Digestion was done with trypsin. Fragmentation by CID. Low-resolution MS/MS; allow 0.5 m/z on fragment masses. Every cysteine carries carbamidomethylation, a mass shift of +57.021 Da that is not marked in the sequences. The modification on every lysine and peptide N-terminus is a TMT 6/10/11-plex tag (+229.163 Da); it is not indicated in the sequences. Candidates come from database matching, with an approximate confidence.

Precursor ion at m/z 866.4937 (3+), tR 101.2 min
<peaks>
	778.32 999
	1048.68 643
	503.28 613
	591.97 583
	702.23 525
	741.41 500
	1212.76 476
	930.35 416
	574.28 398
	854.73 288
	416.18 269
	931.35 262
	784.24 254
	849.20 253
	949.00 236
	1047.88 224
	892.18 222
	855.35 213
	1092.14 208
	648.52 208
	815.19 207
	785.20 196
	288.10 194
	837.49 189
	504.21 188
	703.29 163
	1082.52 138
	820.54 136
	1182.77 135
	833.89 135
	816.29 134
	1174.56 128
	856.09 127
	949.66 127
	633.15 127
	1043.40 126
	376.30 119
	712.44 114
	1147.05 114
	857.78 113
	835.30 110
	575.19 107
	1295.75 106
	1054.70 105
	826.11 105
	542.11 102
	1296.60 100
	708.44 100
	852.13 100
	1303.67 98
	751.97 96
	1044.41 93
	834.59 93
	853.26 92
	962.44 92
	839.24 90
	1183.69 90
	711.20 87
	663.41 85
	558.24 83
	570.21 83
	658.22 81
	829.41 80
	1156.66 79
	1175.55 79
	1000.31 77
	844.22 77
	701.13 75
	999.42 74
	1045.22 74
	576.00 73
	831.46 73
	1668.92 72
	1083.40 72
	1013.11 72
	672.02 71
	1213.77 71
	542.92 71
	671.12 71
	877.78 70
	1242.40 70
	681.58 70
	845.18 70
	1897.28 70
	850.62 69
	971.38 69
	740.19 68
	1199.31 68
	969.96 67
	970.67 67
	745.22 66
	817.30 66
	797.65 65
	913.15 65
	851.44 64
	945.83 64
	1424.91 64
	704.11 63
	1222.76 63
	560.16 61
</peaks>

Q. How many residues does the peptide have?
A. 21 amino acid residues.

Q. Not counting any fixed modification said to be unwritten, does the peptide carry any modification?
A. No, nothing to report.

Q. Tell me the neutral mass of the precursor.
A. It is 2596.459 Da, since (m/z − 1.00728) × 3 gives that value.

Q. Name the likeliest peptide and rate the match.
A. LINTLANNVLQMLDIQASQLR [firm]

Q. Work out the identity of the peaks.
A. 288.10 (y2), 416.18 (y3), 503.28 (y4), 574.28 (y5), 702.23 (y6), 930.35 (y8), 1043.40 (y9), 1174.56 (y10), 708.44 (y12(2+)), 570.21 (b3), 671.12 (b4), 784.24 (b5), 855.35 (b6), 1182.77 (b9), 591.97 (b9(2+)), 1295.75 (b10), 648.52 (b10(2+)), 712.44 (b11(2+)), 778.32 (b12(2+)), 834.59 (b13(2+)), 892.18 (b14(2+)), 949.00 (b15(2+)), 1047.88 (b17(2+)), 837.49 (b6-H2O), 1082.52 (b18-H2O(2+)), 542.11 (a3 or b8(2+)), 815.19 (y7 or y14(2+)), 504.21 (y4 M+1), 575.19 (y5 M+1), 703.29 (y6 M+1), 931.35 (y8 M+1), 1044.41 (y9 M+1), 1175.55 (y10 M+1), 1183.69 (b9 M+1), 1296.60 (b10 M+1)

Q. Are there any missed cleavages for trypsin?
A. The peptide contains none.

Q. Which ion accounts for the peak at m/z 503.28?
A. Identity of m/z 503.28: y4 - the last 4 residues (SQLR), charge 1+.

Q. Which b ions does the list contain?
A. b3, b4, b5, b6, b9, b10, b11, b12, b13, b14, b15 and b17.

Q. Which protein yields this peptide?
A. Abl interactor 2 (ABI2, Q9NYB9), residues 64 to 84.